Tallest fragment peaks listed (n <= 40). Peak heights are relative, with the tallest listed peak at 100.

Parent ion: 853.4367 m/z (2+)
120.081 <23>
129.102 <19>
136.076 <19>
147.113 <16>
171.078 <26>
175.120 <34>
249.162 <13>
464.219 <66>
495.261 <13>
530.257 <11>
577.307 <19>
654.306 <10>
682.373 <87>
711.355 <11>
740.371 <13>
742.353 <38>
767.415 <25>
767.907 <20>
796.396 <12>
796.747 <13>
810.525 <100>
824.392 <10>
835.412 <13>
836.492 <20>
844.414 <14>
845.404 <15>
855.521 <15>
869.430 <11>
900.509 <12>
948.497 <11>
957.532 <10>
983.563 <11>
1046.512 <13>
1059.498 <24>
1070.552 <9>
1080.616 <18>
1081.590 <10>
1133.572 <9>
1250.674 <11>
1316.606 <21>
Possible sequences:
1. GDP(+15.99)GP(+15.99)P(+15.99)GPPPVILP(+15.99)GM(+15.99)K	more likely than not
Measured neutral mass: 1704.859 Da
Ion assignments: 129.10: y1-H2O; 147.11: y1; 464.22: y4; 577.31: y5; 682.37: y13^2; 767.42: y15^2; 844.41: parent-H2O^2; 983.56: y9; 1080.62: y10; 1250.67: y12

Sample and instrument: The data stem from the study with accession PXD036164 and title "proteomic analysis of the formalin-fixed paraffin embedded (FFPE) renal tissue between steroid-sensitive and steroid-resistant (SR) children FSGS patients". Origin (species): Homo sapiens. Sample details: material: kidney biopsy, formalin-fixed paraffin-embedded; clinical group: focal segmental glomerulosclerosis (children). Proteolysis was carried out with trypsin. Fragmentation was carried out by HCD, with Q Exactive HF as the instrument.